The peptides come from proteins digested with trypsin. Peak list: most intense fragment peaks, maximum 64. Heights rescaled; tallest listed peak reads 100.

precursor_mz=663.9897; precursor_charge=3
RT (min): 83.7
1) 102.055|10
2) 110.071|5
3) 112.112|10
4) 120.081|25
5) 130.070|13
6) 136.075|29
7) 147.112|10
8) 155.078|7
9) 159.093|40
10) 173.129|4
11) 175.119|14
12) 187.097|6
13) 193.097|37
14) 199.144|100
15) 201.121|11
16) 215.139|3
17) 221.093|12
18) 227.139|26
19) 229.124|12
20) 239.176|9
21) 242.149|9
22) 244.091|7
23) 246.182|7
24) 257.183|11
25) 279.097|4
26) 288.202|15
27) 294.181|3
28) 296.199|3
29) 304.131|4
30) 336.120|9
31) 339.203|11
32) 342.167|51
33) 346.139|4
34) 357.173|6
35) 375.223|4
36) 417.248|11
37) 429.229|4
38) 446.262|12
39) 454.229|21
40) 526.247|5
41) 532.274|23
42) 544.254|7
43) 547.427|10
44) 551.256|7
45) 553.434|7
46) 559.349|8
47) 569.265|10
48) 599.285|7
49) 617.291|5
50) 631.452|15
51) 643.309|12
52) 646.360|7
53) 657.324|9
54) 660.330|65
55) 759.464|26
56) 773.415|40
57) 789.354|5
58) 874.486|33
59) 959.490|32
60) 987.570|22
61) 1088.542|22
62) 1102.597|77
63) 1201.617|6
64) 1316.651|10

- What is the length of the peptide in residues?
  The peptide is 16 residues long.

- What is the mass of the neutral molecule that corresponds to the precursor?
  Neutral mass: 1988.947 Da; formula: (m/z − 1.00728) × 3.

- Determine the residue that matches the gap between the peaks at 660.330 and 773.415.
  The gap comes to 113.085. The residue that fits is leucine or isoleucine (L/I), residue mass 113.084.

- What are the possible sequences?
  GYDPLQDIEWLQDEIR
Confidence: 99%

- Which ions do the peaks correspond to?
  102.055 (immonium E), 136.075 (immonium Y), 159.093 (immonium W), 175.119 (y1), 193.097 (a2), 221.093 (b2), 288.202 (y2), 336.120 (b3), 339.203 (internal-PLQ), 417.248 (y3), 454.229 (internal-DPLQ), 532.274 (y4), 643.309 (y5-NH3), 660.330 (y5), 773.415 (y6), 789.354 (b7), 959.490 (y7), 1088.542 (y8), 1201.617 (y9), 1316.651 (y10)

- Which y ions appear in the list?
  y1, y2, y3, y4, y5, y6, y7, y8, y9 and y10.

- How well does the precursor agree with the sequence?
  We calculate m/z 663.9899, so the error is -0.4 ppm.